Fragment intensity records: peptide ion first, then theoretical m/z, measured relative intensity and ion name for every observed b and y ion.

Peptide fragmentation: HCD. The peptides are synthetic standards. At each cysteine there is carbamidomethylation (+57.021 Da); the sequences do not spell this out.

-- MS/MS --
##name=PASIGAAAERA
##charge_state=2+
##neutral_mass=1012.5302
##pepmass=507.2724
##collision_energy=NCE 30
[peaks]
916.48 ... 34 (y10)
845.45 ... 76 (y9)
758.42 ... 23 (y8)
645.33 ... 100 (y7)
588.31 ... 18 (y6)
568.31 ... 1 (b7)
517.27 ... 18 (y5)
497.27 ... 3 (b6)
462.75 ... 2 (b10^2)
446.24 ... 9 (y4)
426.23 ... 2 (b5)
379.71 ... 2 (y8^2)
375.20 ... 3 (y3)
369.21 ... 8 (b4)
256.13 ... 41 (b3)
246.16 ... 3 (y2)
169.10 ... 43 (b2)

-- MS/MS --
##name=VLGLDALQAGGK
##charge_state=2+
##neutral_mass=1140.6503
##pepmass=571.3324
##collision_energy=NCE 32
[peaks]
1042.59 ... 9 (y11)
929.51 ... 100 (y10)
872.48 ... 10 (y9)
759.40 ... 47 (y8)
644.37 ... 21 (y7)
573.34 ... 14 (y6)
569.33 ... 1 (b6)
521.80 ... 5 (y11^2)
498.29 ... 2 (b5)
460.25 ... 14 (y5)
436.75 ... 2 (y9^2)
383.27 ... 2 (b4)
332.19 ... 16 (y4)
270.18 ... 27 (b3)
261.16 ... 8 (y3)
213.16 ... 33 (b2)
204.13 ... 2 (y2)
147.11 ... 5 (y1)

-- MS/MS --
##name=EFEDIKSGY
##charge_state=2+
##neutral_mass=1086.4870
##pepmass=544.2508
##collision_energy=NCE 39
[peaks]
811.38 ... 11 (y7)
682.34 ... 21 (y6)
567.31 ... 25 (y5)
521.19 ... 1 (b4)
454.23 ... 100 (y4)
326.13 ... 10 (y3)
284.16 ... 2 (y5^2)
277.12 ... 12 (b2)
239.10 ... 23 (y2)
182.08 ... 71 (y1)

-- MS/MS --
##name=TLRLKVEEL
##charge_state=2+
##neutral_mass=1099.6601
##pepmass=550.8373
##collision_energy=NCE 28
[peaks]
969.57 ... 10 (b8)
886.54 ... 6 (y7)
840.53 ... 64 (b7)
730.43 ... 6 (y6)
711.49 ... 46 (b6)
617.35 ... 4 (y5)
612.42 ... 37 (b5)
500.31 ... 2 (y8^2)
489.26 ... 5 (y4)
485.29 ... 100 (b8^2)
484.32 ... 9 (b4)
420.77 ... 28 (b7^2)
390.19 ... 9 (y3)
371.24 ... 14 (b3)
356.25 ... 7 (b6^2)
306.71 ... 3 (b5^2)
261.14 ... 16 (y2)
215.14 ... 7 (b2)
132.10 ... 20 (y1)

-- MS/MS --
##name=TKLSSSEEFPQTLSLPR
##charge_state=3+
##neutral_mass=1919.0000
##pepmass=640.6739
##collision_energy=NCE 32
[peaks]
1234.59 ... 2 (b11)
1106.54 ... 1 (b10)
1058.60 ... 3 (y9)
1009.48 ... 35 (b9)
911.53 ... 68 (y8)
862.42 ... 37 (b8)
814.48 ... 33 (y7)
733.37 ... 9 (b7)
686.42 ... 100 (y6)
604.33 ... 4 (b6)
585.37 ... 51 (y5)
529.80 ... 6 (y9^2)
517.30 ... 3 (b5)
505.25 ... 2 (b9^2)
472.29 ... 78 (y4)
456.27 ... 73 (y8^2)
431.71 ... 4 (b8^2)
430.27 ... 6 (b4)
407.74 ... 2 (y7^2)
385.26 ... 13 (y3)
367.19 ... 2 (b7^2)
343.23 ... 7 (b3)
293.19 ... 1 (y5^2)
272.17 ... 21 (y2)
230.15 ... 15 (b2)
175.12 ... 7 (y1)

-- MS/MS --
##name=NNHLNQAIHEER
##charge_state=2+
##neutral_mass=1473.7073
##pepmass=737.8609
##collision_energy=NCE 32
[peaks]
1246.63 ... 21 (y10)
1109.57 ... 81 (y9)
996.49 ... 100 (y8)
882.44 ... 27 (y7)
754.38 ... 27 (y6)
623.82 ... 57 (y10^2)
570.26 ... 38 (y4)
479.24 ... 28 (b4)
433.20 ... 21 (y3)
366.15 ... 67 (b3)
304.16 ... 35 (y2)
175.12 ... 20 (y1)

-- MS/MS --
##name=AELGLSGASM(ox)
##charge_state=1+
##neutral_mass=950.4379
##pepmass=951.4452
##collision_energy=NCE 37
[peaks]
699.37 ... 1 (b8)
628.33 ... 2 (b7)
571.31 ... 1 (b6)
468.18 ... 10 (y5)
381.14 ... 7 (y4)
371.19 ... 30 (b4)
324.12 ... 10 (y3)
314.17 ... 12 (b3)
253.09 ... 100 (y2)
201.09 ... 50 (b2)
166.05 ... 59 (y1)

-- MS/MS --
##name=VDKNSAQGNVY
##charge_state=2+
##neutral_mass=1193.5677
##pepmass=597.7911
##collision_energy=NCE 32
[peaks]
1013.50 ... 15 (b10)
980.48 ... 17 (y9)
914.43 ... 100 (b9)
800.39 ... 28 (b8)
743.37 ... 39 (b7)
615.31 ... 22 (b6)
580.27 ... 10 (y5)
544.27 ... 13 (b5)
507.25 ... 32 (b10^2)
457.72 ... 30 (b9^2)
457.24 ... 14 (b4)
372.19 ... 15 (b7^2)
281.15 ... 37 (y2)
215.10 ... 25 (b2)
182.08 ... 81 (y1)

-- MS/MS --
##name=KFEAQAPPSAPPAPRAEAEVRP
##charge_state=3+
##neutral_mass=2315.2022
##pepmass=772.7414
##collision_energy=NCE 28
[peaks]
1094.56 ... 6 (y21^2)
1021.03 ... 12 (y20^2)
973.49 ... 5 (b19^2)
956.51 ... 11 (y19^2)
920.99 ... 11 (y18^2)
856.96 ... 26 (y17^2)
821.44 ... 82 (y16^2)
773.41 ... 100 (b15^2)
772.91 ... 43 (y15^2)
724.39 ... 3 (y14^2)
680.87 ... 2 (y13^2)
675.35 ... 15 (b6)
645.35 ... 7 (y12^2)
604.31 ... 4 (b5)
476.25 ... 3 (b4)
405.21 ... 2 (b3)
371.24 ... 10 (y3)
276.17 ... 3 (b2)
116.07 ... 1 (y1)

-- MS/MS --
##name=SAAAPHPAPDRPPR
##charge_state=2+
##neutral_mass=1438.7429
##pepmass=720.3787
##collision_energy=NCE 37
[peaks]
1139.61 ... 23 (y10)
915.43 ... 30 (b10)
905.50 ... 90 (y8)
703.35 ... 23 (b8)
570.31 ... 37 (y10^2)
535.26 ... 37 (b6)
525.33 ... 100 (y4)
453.25 ... 43 (y8^2)
369.22 ... 67 (y3)
301.15 ... 30 (b4)
230.11 ... 73 (b3)
175.12 ... 27 (y1)
159.08 ... 23 (b2)

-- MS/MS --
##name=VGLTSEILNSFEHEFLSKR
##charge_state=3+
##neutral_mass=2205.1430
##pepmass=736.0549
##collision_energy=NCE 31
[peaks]
1506.77 ... 11 (y12)
1393.69 ... 24 (y11)
1279.64 ... 14 (y10)
1192.61 ... 13 (y9)
1054.04 ... 46 (y18^2)
1045.54 ... 28 (y8)
1025.53 ... 13 (y17^2)
968.99 ... 95 (y16^2)
918.47 ... 100 (y15^2)
916.50 ... 29 (y7)
874.95 ... 39 (y14^2)
810.43 ... 59 (y13^2)
779.44 ... 20 (y6)
753.89 ... 76 (y12^2)
700.39 ... 4 (b7)
697.35 ... 57 (y11^2)
650.40 ... 20 (y5)
640.33 ... 18 (y10^2)
596.81 ... 5 (y9^2)
587.30 ... 5 (b6)
523.27 ... 3 (y8^2)
503.33 ... 11 (y4)
458.75 ... 8 (y7^2)
458.26 ... 1 (b5)
390.25 ... 17 (y3)
371.23 ... 16 (b4)
303.21 ... 5 (y2)
270.18 ... 26 (b3)
175.12 ... 29 (y1)
157.10 ... 21 (b2)

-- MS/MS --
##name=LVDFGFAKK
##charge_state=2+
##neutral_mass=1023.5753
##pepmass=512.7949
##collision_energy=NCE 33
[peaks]
911.50 ... 24 (y8)
812.43 ... 100 (y7)
697.40 ... 27 (y6)
550.33 ... 18 (y5)
493.31 ... 5 (y4)
456.25 ... 7 (y8^2)
406.72 ... 4 (y7^2)
349.21 ... 3 (y6^2)
346.24 ... 9 (y3)
328.19 ... 11 (b3)
275.21 ... 11 (y2)
213.16 ... 22 (b2)
147.11 ... 17 (y1)